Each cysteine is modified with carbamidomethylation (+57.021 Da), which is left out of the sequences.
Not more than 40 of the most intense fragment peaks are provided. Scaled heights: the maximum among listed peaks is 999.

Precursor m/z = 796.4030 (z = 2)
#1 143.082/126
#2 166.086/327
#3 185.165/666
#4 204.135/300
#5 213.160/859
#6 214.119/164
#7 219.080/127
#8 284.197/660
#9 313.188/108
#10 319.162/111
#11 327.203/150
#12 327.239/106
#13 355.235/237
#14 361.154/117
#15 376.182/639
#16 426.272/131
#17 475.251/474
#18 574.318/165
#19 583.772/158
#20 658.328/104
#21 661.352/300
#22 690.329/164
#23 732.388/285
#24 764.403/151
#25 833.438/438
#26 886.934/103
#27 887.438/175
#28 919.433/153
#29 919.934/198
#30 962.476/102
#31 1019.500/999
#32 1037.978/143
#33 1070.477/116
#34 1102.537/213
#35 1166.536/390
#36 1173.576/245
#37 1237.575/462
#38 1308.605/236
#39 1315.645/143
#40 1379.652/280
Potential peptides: {"LVAAAM(ox)GETASVVGDGK": "99%"}
Mods: oxidation on M6
Elemental formula: C66H114N18O25S
Mass error: -0.5 ppm
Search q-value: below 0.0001
Protein match: Cyanophycin synthetase (cphA', Q0KDJ9)
Observed mass: 1590.791 Da
Identified fragments:
#1 143.082/126 (int. AA)
#2 166.086/327 (unassigned)
#3 185.165/666 (a2)
#4 204.135/300 (y2)
#5 213.160/859 (b2)
#6 214.119/164 (int. AAA)
#7 219.080/127 (int. AM(ox))
#8 284.197/660 (b3)
#9 313.188/108 (int. VAAA)
#10 319.162/111 (y3)
#11 327.203/150 (unassigned)
#12 327.239/106 (a4)
#13 355.235/237 (b4)
#14 361.154/117 (int. AAAM(ox))
#15 376.182/639 (y4)
#16 426.272/131 (b5)
#17 475.251/474 (y5)
#18 574.318/165 (y6)
#19 583.772/158 (y12++)
#20 658.328/104 (y15-CH4SO++)
#21 661.352/300 (y7)
#22 690.329/164 (y15++)
#23 732.388/285 (y8)
#24 764.403/151 (precursor-CH4SO++)
#25 833.438/438 (y9)
#26 886.934/103 (unassigned)
#27 887.438/175 (unassigned)
#28 919.433/153 (unassigned)
#29 919.934/198 (unassigned)
#30 962.476/102 (y10)
#31 1019.500/999 (y11)
#32 1037.978/143 (unassigned)
#33 1070.477/116 (unassigned)
#34 1102.537/213 (y12-CH4SO)
#35 1166.536/390 (y12)
#36 1173.576/245 (y13-CH4SO)
#37 1237.575/462 (y13)
#38 1308.605/236 (y14)
#39 1315.645/143 (y15-CH4SO)
#40 1379.652/280 (y15)

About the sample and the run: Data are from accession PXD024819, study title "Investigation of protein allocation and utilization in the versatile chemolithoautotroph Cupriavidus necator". Material from Cupriavidus necator H16 was analysed. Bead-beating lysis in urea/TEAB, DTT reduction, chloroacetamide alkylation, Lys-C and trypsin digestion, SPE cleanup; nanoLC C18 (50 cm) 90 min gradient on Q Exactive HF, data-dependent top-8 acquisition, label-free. Recorded for this sample: strain: H16 (DSM 428); genome: GCA_000009285.2; material: whole cells; setting: chemostat steady state; medium: minimal medium, ammonium limitation (fructose carbon source); dilution rate: 0.20 per hour. Proteins were digested with trypsin. Tandem mass spectra were obtained on Q Exactive HF by means of HCD fragmentation.